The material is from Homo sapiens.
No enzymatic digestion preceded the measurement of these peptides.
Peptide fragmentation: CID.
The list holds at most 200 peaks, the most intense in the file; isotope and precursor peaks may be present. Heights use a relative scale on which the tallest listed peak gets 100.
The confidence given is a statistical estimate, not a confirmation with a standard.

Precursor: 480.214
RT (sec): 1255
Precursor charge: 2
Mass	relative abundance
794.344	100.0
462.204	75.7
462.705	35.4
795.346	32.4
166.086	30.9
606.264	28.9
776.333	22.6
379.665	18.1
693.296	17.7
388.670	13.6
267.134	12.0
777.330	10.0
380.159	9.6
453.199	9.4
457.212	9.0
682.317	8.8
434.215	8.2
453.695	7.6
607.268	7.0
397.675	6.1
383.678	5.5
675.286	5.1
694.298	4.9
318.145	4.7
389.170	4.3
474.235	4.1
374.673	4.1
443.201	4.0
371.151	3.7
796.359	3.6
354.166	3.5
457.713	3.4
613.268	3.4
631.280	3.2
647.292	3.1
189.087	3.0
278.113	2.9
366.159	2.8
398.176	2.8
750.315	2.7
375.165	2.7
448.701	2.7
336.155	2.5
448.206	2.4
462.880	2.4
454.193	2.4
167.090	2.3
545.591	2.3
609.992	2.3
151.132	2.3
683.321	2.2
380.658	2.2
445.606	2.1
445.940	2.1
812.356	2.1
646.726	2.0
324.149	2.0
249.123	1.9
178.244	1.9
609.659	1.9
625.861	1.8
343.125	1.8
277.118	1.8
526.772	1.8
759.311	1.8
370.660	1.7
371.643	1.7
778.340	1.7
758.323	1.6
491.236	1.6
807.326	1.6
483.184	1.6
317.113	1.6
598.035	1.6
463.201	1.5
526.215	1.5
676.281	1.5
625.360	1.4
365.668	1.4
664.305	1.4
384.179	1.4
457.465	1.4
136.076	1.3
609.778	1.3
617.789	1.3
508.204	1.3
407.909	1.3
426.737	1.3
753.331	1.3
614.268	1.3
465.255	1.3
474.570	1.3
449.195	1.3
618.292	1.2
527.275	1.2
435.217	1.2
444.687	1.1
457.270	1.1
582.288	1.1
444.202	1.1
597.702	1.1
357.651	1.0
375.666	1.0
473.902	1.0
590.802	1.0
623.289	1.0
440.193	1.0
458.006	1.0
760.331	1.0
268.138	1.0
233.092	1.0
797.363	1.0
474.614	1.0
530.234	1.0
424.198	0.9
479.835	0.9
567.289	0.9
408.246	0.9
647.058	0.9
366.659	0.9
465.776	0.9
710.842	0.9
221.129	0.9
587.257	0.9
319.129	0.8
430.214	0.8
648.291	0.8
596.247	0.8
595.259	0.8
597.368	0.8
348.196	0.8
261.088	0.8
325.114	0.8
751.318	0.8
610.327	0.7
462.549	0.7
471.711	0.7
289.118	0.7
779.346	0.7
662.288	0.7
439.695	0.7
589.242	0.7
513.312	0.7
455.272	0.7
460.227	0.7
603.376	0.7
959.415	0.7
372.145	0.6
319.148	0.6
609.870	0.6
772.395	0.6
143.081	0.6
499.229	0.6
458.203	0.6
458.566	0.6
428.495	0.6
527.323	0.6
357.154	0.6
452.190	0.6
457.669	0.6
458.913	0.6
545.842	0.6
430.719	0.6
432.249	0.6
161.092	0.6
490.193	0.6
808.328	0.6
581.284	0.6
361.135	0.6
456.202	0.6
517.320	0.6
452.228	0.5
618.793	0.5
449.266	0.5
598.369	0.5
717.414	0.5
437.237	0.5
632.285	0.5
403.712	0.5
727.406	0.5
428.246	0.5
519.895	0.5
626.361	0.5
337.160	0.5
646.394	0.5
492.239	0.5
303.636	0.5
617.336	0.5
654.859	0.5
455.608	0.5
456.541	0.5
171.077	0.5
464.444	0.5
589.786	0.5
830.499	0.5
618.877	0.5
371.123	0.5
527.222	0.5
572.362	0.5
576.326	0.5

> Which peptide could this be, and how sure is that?
1) YNRGDSTF (almost certain)

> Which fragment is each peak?
136.076 Y immonium | 161.092 internal-ST-CO | 166.086 y1+ | 167.090 y1+ 13C | 171.077 internal-ST-H2O | 189.087 internal-ST | 249.123 y2-H2O+ | 261.088 b2-NH3+ | 267.134 y2+ | 268.138 y2+ 13C | 278.113 b2+ | 303.636 b5++ | 336.155 y3-H2O+ | 337.160 y3-H2O+ 13C | 354.166 y3+ | 361.135 internal-GDST | 388.670 b7-H2O++ | 389.170 b7-H2O++ 13C | 397.675 b7++ | 398.176 b7++ 13C | 434.215 b3+ | 435.217 b3+ 13C | 443.201 internal-NRGD | 444.202 internal-NRGD 13C | 491.236 b4+ | 492.239 b4+ 13C | 508.204 y5-H2O+ | 526.215 y5+ | 527.222 y5+ 13C | 589.242 b5-NH3+ | 606.264 b5+ | 607.268 b5+ 13C | 664.305 y6-H2O+ | 675.286 b6-H2O+ | 682.317 y6+ | 683.321 y6+ 13C | 693.296 b6+ | 694.298 b6+ 13C | 776.333 b7-H2O+ | 777.330 b7-H2O+ 13C | 778.340 b7-H2O+ 13C2 | 779.346 b7-H2O+ 13C3 | 794.344 b7+ | 795.346 b7+ 13C

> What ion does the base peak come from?
mz=794.344; ion=b7+; description=the first 7 residues (YNRGDST), charge 1+

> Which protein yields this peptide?
Fibrinogen alpha chain (FGA, P02671), residues 589 to 596.